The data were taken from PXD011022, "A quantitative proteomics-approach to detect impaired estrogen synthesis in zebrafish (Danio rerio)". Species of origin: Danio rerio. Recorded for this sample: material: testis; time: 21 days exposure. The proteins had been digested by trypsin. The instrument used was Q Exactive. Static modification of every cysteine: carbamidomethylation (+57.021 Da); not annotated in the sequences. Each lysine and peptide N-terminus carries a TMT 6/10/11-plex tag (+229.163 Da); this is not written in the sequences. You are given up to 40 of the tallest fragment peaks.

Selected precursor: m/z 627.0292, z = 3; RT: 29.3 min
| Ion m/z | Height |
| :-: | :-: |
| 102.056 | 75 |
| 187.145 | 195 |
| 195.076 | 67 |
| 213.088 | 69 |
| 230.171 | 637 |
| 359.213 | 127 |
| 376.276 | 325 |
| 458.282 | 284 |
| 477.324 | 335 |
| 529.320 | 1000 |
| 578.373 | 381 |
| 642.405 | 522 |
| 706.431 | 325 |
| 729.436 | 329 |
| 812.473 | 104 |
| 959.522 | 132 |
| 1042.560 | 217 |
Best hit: EVAISTETIQTTK
Confidence: 0.99
Modified residues: only the fixed ones
Elemental formula: C76[13C]8H145N17[15N]2O28
Precursor mass error: -3.1 ppm
Matched intensity: 94%
Bond coverage: 10 of 12
From protein: Keratin 94 (krt94, Q05AL9)
Protein positions: 297-309
Peak labels: imm. E at 102.06; cleaved tag at 230.17; b_1 at 359.21; y_1 at 376.28; b_2 at 458.28; y_2 at 477.32; b_3 at 529.32; y_3 at 578.37; b_4 at 642.41; y_4 at 706.43; b_5 at 729.44; b_6-H2O at 812.47; b_7 at 959.52; b_8-H2O at 1042.56